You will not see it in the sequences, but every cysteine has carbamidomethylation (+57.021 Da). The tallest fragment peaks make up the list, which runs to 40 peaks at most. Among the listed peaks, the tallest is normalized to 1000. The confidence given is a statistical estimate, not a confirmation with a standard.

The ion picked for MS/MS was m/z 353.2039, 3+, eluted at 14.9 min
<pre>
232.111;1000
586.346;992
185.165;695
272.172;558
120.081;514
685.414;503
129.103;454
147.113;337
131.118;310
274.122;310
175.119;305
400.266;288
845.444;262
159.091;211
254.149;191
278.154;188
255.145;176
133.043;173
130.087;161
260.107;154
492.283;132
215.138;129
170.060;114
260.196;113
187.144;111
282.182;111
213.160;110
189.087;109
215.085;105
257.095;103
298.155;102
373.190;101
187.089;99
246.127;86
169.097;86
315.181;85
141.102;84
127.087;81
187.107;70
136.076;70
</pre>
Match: VICVWKPR
Confidence: very strong
Competing matches: none close
Chemical formula: C49H80N14O10S
Theoretical neutral mass: 1056.5903 Da
Precursor error: -0.4 ppm
Cleavages seen: 6 of 7
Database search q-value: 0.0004
Measured neutral mass: 1056.590 Da
Annotated peaks: immonium C(cam) at 133.043, immonium W at 159.091, y1 at 175.119, a2 at 185.165, b2 at 213.160, internal-CV-CO at 232.111, internal-IC-CO at 246.127, y2-NH3 at 255.145, internal-CV at 260.107, y2 at 272.172, internal-IC at 274.122, internal-WK at 315.181, b3 at 373.190, y3 at 400.266, y4 at 586.346, y5 at 685.414, y6 at 845.444

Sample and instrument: The peptides come from proteins digested with trypsin. Which instrument? Q Exactive.